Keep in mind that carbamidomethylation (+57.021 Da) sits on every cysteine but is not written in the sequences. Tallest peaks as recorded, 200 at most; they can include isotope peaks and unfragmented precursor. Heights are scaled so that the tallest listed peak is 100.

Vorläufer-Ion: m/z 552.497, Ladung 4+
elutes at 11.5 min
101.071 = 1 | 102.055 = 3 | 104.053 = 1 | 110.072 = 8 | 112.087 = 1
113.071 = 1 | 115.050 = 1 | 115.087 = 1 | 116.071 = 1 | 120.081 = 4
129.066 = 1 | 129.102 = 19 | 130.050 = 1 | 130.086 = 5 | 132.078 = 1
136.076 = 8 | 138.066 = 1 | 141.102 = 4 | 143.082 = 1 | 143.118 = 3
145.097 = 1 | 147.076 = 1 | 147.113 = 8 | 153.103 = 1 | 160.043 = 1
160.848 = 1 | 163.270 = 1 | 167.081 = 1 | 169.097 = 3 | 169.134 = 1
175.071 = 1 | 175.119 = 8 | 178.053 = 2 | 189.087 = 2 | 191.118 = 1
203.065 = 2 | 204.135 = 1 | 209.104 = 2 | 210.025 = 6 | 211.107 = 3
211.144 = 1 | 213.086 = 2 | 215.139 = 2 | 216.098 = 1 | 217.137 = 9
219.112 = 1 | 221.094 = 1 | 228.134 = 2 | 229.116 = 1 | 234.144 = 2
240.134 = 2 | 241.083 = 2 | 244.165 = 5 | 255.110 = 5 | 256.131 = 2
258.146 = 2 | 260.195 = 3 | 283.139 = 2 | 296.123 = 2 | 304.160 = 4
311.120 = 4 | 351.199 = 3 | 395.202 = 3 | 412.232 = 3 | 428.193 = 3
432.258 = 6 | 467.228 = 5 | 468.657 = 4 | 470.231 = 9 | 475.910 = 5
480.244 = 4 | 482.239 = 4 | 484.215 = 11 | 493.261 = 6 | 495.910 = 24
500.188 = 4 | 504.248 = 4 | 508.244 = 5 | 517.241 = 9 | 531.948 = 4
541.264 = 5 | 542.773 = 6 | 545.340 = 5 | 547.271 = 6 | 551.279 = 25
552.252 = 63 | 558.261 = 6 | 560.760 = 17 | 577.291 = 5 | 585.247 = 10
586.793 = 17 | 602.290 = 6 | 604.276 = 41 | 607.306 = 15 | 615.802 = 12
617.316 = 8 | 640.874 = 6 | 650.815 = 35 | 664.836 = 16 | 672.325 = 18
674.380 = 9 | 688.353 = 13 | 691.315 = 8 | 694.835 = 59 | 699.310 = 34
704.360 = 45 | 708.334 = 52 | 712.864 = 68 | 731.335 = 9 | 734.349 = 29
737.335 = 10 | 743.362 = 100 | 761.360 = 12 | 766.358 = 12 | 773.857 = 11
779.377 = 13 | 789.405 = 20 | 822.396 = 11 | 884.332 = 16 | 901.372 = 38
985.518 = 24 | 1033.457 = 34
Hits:
1. DRPDTNSDVSSDEDELKER: 99%
PTMs: none | Share of listed intensity explained: 19% | Cleavages seen: 12 of 18 | Protein: Ubiquitin conjugation factor E4 core domain-containing protein (PPAR00522_LOCUS21428, A0A7S0YT21) | Protein positions: 584-602
Annotated peaks: Imm-E 102.055 | Imm-R-NH3 112.087 | y1 175.119 | b2-NH3 255.110 | y2 304.160 | y6(2+) 395.202 | y3 432.258 | b4 484.215 | y8-H2O(2+) 508.244 | y8(2+) 517.241 | y4 545.340 | y9(2+) 560.760 | y10(2+) 604.276 | y5 674.380 | b6 699.310 | y6 789.405 | b8-NH3 884.332 | b8 901.372

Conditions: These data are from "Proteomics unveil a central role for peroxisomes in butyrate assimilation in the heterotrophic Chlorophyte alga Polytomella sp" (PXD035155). The analysed material came from Polytomella sp. SAG 198.80. Protease: trypsin. Measurements were performed with Q Exactive HF as the instrument.